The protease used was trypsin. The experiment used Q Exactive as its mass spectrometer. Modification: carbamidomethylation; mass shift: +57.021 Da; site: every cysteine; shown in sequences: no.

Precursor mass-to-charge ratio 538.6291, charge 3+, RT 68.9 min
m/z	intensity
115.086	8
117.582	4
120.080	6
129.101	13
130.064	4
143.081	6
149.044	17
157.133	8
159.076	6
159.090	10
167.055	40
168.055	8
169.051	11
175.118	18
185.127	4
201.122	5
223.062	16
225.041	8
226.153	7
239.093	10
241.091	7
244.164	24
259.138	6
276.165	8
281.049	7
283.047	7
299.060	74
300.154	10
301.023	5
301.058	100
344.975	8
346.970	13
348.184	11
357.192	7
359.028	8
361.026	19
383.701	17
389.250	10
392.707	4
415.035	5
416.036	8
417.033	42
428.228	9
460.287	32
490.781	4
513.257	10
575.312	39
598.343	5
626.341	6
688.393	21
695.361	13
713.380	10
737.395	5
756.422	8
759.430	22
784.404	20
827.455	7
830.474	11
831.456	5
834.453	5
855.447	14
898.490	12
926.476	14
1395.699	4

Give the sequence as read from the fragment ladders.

Precursor (3+) at m/z 538.6291: neutral mass 1612.865 Da.

From the C-terminus, the y series, with water plus one proton (19.018) as its origin:
y1 175.118: +156.100 = R
y2 276.165: +101.047 = T
y3 389.250: +113.085 = L/I
y4 460.287: +71.037 = A
y5 575.312: +115.025 = D
y6 688.393: +113.081 = L/I
y7 759.430: +71.037 = A
y8 830.474: +71.044 = A
MH+ - last y ion: 783.40 = a gap, not read here

b ladder, read from the N-terminal end, beginning with a proton (1.007):
b? 513.257: +512.250 = a gap, not read here
b? 626.341: +113.084 = L/I
b? 713.380: +87.039 = S
b? 784.404: +71.024 = A
b? 855.447: +71.043 = A
b? 926.476: +71.029 = A

Result: [512.250 Da]LSAAALDALTR, incomplete where a mass is shown. I and L are not distinguished.

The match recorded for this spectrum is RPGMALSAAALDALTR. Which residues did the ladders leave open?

The gap of 512.250 is RPGMA, calculated 512.253.
Peptide mass: 1612.872 Da (calculated).

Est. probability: 99%
Marked peaks:
y(1) 175.118
y(2)-NH3 259.138
y(2) 276.165
int ALD 300.154
b(7)-H2O++ 348.184
b(7)++ 357.192
b(8)-H2O++ 383.701
y(3) 389.250
b(8)++ 392.707
b(9)++ 428.228
y(4) 460.287
b(5) 513.257
y(5) 575.312
a(6) 598.343
b(6) 626.341
y(6) 688.393
b(7)-H2O 695.361
b(7) 713.380
y(7) 759.430
b(8) 784.404
a(9) 827.455
y(8) 830.474
b(9) 855.447
a(10) 898.490
b(10) 926.476